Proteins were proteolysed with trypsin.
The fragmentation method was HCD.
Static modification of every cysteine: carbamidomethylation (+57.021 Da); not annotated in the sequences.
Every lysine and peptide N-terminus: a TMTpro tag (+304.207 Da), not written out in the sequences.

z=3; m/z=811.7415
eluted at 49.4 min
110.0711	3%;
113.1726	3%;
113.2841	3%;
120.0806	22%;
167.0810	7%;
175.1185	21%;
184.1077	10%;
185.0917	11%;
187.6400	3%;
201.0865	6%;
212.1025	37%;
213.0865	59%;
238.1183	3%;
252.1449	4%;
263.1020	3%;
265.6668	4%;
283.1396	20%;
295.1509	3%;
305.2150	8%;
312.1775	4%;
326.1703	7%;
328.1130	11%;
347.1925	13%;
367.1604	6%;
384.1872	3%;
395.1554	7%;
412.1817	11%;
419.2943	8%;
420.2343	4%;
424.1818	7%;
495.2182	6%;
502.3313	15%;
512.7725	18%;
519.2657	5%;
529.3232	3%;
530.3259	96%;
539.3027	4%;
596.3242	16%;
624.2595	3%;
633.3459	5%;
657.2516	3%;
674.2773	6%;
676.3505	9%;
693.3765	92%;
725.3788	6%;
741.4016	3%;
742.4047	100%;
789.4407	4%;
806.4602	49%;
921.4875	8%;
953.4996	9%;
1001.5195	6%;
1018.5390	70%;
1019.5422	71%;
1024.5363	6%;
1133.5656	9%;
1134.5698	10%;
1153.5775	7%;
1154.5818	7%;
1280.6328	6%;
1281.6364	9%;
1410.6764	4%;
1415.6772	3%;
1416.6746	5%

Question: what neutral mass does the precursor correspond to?
Mass (neutral) 2432.203 Da, computed as (m/z − 1.00728) × 3.

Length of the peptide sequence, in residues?
20 residues.

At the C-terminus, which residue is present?
Arginine, symbol R.

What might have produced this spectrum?
PQPDPNAEFDPDLPGGGLHR
Probability: 99%

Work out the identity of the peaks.
742.4047 b4, 530.3259 b2, 693.3765 y7, 1019.5422 y10 isotope, 1018.5390 y10, 213.0865 internal PD, 806.4602 y8, 212.1025 internal PN, 120.0806 imm(F), 175.1185 y1, 283.1396 internal PNA, 596.3242 y6, 502.3313 a2, 347.1925 y7 2+, 328.1130 internal DPD, 185.0917 internal PD-CO, 412.1817 internal PNAE, 184.1077 internal PN-CO, 1134.5698 y11 isotope, 676.3505 y7-NH3, 1133.5656 y11, 953.4996 b6, 305.2150 tag ion, 921.4875 y9, 326.1703 internal PDL, 1154.5818 b8 isotope, 424.1818 internal PDPN, 1153.5775 b8, 495.2182 internal PDPNA, 1024.5363 b7, 201.0865 internal AE, 725.3788 b4-NH3, 1280.6328 y12, 1001.5195 y10-NH3, 674.2773 internal PNAEFD, 519.2657 internal PGGGLH, 1416.6746 b10 isotope, 539.3027 y5, 312.1775 y2, 789.4407 y8-NH3, 1415.6772 b10, 110.0711 imm(H), 624.2595 internal PDPNAE, 295.1509 y2-NH3, 263.1020 internal FD

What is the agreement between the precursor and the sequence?
We calculate m/z 811.7421, so the error is -0.8 ppm.